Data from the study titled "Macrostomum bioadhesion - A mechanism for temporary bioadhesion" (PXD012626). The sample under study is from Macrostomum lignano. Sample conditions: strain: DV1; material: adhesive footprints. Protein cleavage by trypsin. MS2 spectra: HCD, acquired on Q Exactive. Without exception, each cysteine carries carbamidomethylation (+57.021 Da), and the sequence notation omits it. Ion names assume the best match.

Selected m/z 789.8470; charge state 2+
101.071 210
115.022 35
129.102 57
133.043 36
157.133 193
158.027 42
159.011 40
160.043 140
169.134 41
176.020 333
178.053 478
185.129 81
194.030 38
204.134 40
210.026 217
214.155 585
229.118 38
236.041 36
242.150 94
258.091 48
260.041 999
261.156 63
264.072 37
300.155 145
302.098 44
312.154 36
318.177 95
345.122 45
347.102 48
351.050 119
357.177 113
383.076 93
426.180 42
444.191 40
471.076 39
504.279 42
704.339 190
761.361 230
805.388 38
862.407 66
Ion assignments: -
Assignment: unassigned
Neutral mass: 1577.679 Da